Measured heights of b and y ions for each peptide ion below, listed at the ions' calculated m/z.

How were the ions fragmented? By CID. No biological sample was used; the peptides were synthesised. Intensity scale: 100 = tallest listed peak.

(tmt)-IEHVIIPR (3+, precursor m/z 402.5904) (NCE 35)
175.119 ... 2 y1
272.172 ... 8 y2
299.208 ... 7 y5(2+)
305.182 ... 69 b3(2+)
343.254 ... 1 b1
354.716 ... 41 b4(2+)
367.737 ... 4 y6(2+)
385.256 ... 33 y3
411.258 ... 10 b5(2+)
467.800 ... 2 b6(2+)
472.297 ... 25 b2
498.340 ... 100 y4
597.408 ... 20 y5
609.356 ... 63 b3
708.424 ... 3 b4

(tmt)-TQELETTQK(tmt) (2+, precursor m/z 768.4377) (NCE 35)
331.218 ... 33 b1
376.276 ... 49 y1
459.276 ... 13 b2
504.334 ... 32 y2
539.303 ... 2 y7(2+)
588.319 ... 100 b3
603.332 ... 3 y8(2+)
605.382 ... 39 y3
701.403 ... 37 b4
706.430 ... 89 y4
830.446 ... 65 b5
835.472 ... 57 y5
931.493 ... 34 b6
948.556 ... 70 y6
1032.541 ... 12 b7
1077.599 ... 41 y7
1160.600 ... 21 b8
1205.657 ... 36 y8

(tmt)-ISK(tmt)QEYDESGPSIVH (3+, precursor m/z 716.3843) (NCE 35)
255.145 ... 3 y2
343.254 ... 1 b1
394.276 ... 1 b3(2+)
458.305 ... 2 b4(2+)
522.826 ... 7 b5(2+)
552.314 ... 1 y5
604.358 ... 6 b6(2+)
609.336 ... 1 y6
661.871 ... 40 b7(2+)
696.367 ... 3 y7
726.393 ... 9 b8(2+)
769.909 ... 14 b9(2+)
798.419 ... 24 b10(2+)
825.410 ... 4 y8
846.946 ... 3 b11(2+)
890.462 ... 39 b12(2+)
902.949 ... 1 y14(2+)
940.437 ... 2 y9
947.004 ... 42 b13(2+)
996.538 ... 100 b14(2+)

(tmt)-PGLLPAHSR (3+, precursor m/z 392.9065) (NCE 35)
175.119 ... 1 y1
200.109 ... 5 y3(2+)
235.627 ... 1 y4(2+)
262.151 ... 3 y2
284.154 ... 100 y5(2+)
340.696 ... 4 y6(2+)
384.244 ... 3 b2
399.210 ... 10 y3
458.284 ... 2 b7(2+)
470.247 ... 9 y4
497.328 ... 54 b3
567.300 ... 56 y5
610.413 ... 45 b4
778.502 ... 1 b6

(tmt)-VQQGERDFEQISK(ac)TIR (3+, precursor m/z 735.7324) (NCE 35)
288.203 ... 5 y2
329.239 ... 21 b1
389.251 ... 8 y3
444.269 ... 3 y7(2+)
457.297 ... 22 b2
464.264 ... 26 b6(2+)
521.778 ... 94 b7(2+)
559.356 ... 12 y4
582.325 ... 3 y9(2+)
585.356 ... 21 b3
595.312 ... 15 b8(2+)
642.377 ... 15 b4
646.388 ... 75 y5
659.833 ... 100 b9(2+)
717.889 ... 69 y11(2+)
723.862 ... 58 b10(2+)
759.472 ... 37 y6
771.420 ... 46 b5
780.404 ... 55 b11(2+)
782.410 ... 5 y12(2+)
810.921 ... 12 y13(2+)
823.920 ... 32 b12(2+)
874.950 ... 14 y14(2+)
887.531 ... 71 y7
908.973 ... 34 b13(2+)
927.521 ... 2 b6
938.979 ... 33 y15(2+)
959.497 ... 38 b14(2+)
1016.039 ... 21 b15(2+)
1016.573 ... 60 y8
1042.548 ... 4 b7
1163.642 ... 35 y9
1189.616 ... 1 b8
1278.669 ... 10 y10
1318.659 ... 4 b9
1446.718 ... 2 b10
1646.834 ... 3 b12

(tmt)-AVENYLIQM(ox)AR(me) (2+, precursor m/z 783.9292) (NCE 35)
260.172 ... 5 y2
301.207 ... 54 b1
400.276 ... 59 b2
407.207 ... 6 y3
529.318 ... 90 b3
535.266 ... 21 y4
584.295 ... 13 y9(2+)
643.361 ... 47 b4
648.350 ... 19 y5
761.434 ... 26 y6
806.425 ... 61 b5
919.509 ... 100 b6
924.497 ... 19 y7
1032.593 ... 98 b7
1038.540 ... 59 y8
1160.651 ... 35 b8
1167.583 ... 52 y9
1266.651 ... 34 y10
1307.687 ... 12 b9
1378.724 ... 25 b10

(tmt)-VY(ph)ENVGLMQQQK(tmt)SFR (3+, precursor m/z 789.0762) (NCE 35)
322.187 ... 7 y2
329.239 ... 23 b1
383.742 ... 6 y4(2+)
409.219 ... 14 y3
447.772 ... 5 y5(2+)
511.801 ... 10 y6(2+)
572.268 ... 15 b2
575.830 ... 26 y7(2+)
641.350 ... 48 y8(2+)
697.892 ... 28 y9(2+)
701.311 ... 28 b3
726.403 ... 100 y10(2+)
766.477 ... 15 y4
775.937 ... 17 y11(2+)
815.354 ... 46 b4
832.959 ... 62 y12(2+)
894.536 ... 17 y5
897.480 ... 21 y13(2+)
914.422 ... 36 b5
971.444 ... 71 b6
979.005 ... 51 b12(2+)
1018.995 ... 47 y14(2+)
1022.594 ... 18 y6
1084.528 ... 36 b7
1096.055 ... 44 b14(2+)
1150.653 ... 17 y7
1215.568 ... 16 b8
1281.693 ... 12 y8
1343.627 ... 6 b9
1394.778 ... 3 y9
1451.799 ... 7 y10
1471.685 ... 3 b10
1550.867 ... 1 y11
1599.744 ... 1 b11

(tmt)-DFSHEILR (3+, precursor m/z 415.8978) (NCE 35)
175.119 ... 10 y1
288.203 ... 12 y2
334.198 ... 47 y5(2+)
345.197 ... 100 b1
358.682 ... 55 b4(2+)
377.714 ... 3 y6(2+)
401.287 ... 54 y3
423.203 ... 31 b5(2+)
451.248 ... 15 y7(2+)
479.745 ... 9 b6(2+)
492.266 ... 15 b2
530.330 ... 100 y4
536.287 ... 6 b7(2+)
579.298 ... 59 b3
667.389 ... 7 y5
716.357 ... 4 b4

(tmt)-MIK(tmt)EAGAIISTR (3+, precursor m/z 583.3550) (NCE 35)
175.119 ... 7 y1
276.167 ... 4 y2
361.211 ... 17 b1
363.199 ... 6 y3
394.735 ... 1 y8(2+)
416.280 ... 14 b3(2+)
459.256 ... 4 y9(2+)
474.295 ... 13 b2
476.283 ... 13 y4
480.801 ... 100 b4(2+)
516.320 ... 54 b5(2+)
544.831 ... 66 b6(2+)
589.367 ... 7 y5
636.891 ... 88 b8(2+)
637.885 ... 54 y10(2+)
660.404 ... 6 y6
693.433 ... 85 b9(2+)
694.427 ... 44 y11(2+)
717.425 ... 34 y7
736.949 ... 40 b10(2+)
787.473 ... 30 b11(2+)
788.462 ... 47 y8
917.505 ... 12 y9
960.595 ... 1 b4
1159.691 ... 2 b7

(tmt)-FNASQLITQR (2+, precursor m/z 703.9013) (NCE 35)
303.178 ... 4 y2
377.239 ... 32 b1
404.225 ... 20 y3
491.282 ... 37 b2
517.309 ... 13 y4
562.319 ... 33 b3
630.393 ... 17 y5
649.351 ... 18 b4
758.452 ... 14 y6
777.409 ... 74 b5
845.484 ... 46 y7
890.493 ... 100 b6
916.521 ... 39 y8
1003.577 ... 83 b7
1030.564 ... 75 y9
1104.625 ... 20 b8
1232.684 ... 20 b9